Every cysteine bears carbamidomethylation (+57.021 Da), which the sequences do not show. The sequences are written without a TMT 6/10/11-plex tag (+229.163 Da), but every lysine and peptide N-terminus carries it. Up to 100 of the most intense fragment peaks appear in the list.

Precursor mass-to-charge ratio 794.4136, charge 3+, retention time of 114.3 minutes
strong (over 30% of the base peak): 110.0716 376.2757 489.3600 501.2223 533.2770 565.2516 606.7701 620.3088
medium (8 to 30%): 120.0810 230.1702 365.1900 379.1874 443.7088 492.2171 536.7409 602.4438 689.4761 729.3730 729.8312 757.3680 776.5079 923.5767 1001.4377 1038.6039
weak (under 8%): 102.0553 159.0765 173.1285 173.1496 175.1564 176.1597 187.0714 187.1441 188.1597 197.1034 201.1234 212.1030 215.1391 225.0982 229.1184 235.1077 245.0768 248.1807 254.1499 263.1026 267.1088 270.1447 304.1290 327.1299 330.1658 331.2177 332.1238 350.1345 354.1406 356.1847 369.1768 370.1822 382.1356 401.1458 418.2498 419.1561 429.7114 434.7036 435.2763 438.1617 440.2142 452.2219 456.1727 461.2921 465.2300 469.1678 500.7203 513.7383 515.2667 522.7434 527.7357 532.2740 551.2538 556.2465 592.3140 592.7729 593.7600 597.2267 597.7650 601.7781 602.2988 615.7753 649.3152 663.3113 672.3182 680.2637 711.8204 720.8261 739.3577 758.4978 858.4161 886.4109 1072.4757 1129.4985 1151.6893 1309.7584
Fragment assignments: 102.06 imm. E; 110.07 imm. H; 120.08 imm. F; 159.08 int(GT); 173.13 int(SL-CO); 187.07 int(DA); 187.14 int(TL-CO); 197.10 int(SH-CO); 201.12 int(SL); 215.14 int(TL); 225.10 int(SH); 229.12 int(LD); 230.17 intact tag; 235.11 int(FS); 245.08 int(ED); 263.10 int(DF); 267.11 int(HE); 330.17 int(TLD); 331.22 b1; 332.12 int(DFS-H2O); 350.13 int(DFS); 354.14 int(SHE); 370.18 b5-H2O++; 376.28 y1; 379.19 b5++; 382.14 int(HED); 418.25 b2; 434.70 b6-H2O++; 443.71 b6++; 469.17 int(DSHE); 489.36 y2; 492.22 b7-H2O++; 501.22 b7++; 515.27 b3-H2O; 527.74 b8-H2O++; 533.28 b3; 536.74 b8++; 556.25 b9-H2O++; 565.25 b9++; 592.31 a4; 602.30 b4-H2O; 602.44 y3; 606.77 b10-H2O++; 615.78 b10++; 620.31 b4; 663.31 b11-H2O++; 672.32 b11++; 689.48 y4; 720.83 b12-H2O++; 729.37 a5; 729.83 b12++; 739.36 b5-H2O; 757.37 b5; 758.50 y5-H2O; 776.51 y5; 858.42 a6; 886.41 b6; 923.58 y6; 1001.44 b7; 1038.60 y7; 1072.48 b8; 1129.50 b9; 1151.69 y8; 1309.76 y10
Possible peptides: {"TSDSHEDAGTLDFSSLLK": 0.99}
Modified residues: only the fixed ones | Molecular formula: C97[13C]8H167N23[15N]2O37 | Theoretical neutral mass: 2380.2164 Da | Mass error: +1.1 ppm | From protein: Myosin-binding protein C, cardiac-type (Mybpc3, Q3UIK0) | Residues whose order the peaks leave open: none

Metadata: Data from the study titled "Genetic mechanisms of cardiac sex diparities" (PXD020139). Species of origin: Mus musculus. Sample details: material: heart; mixed conditions: sexes and strains or genotypes in one TMT set; fraction: 3. Proteins were cut into peptides with trypsin. MS2 spectra: HCD, acquired on Q Exactive HF.